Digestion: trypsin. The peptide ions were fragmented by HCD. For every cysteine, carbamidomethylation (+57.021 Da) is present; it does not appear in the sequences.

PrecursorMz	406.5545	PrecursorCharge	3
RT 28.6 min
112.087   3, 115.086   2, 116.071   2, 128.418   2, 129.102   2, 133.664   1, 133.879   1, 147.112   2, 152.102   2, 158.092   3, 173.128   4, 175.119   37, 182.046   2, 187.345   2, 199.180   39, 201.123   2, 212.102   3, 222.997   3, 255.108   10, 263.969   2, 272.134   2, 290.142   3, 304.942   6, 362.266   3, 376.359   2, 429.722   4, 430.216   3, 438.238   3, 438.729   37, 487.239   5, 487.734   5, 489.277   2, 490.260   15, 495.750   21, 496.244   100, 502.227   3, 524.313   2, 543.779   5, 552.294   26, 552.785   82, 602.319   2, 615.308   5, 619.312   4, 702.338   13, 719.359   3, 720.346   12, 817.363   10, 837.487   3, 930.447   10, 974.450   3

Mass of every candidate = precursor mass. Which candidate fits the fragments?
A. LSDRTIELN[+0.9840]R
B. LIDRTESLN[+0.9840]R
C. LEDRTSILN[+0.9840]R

B, sequence LIDRTESLN[+0.9840]R. Matched ions (b and y): 4 for A, 7 for B and 5 for C.

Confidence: 99%
Identified fragments:
175.119: y1
290.142: y2
490.260: y4
720.346: y6
438.729: y7(2+)
496.244: y8(2+)
552.785: y9(2+)
158.092: y1-NH3
272.134: y2-H2O
702.338: y6-H2O
429.722: y7-H2O(2+)
430.216: y7-NH3(2+)
974.450: y8-NH3
487.239: y8-H2O(2+)
487.734: y8-NH3(2+)
543.779: y9-H2O(2+)
199.180: a2
173.128: internal-SL-CO
201.123: internal-SL
502.227: internal-DRTE
112.087: Imm-R-NH3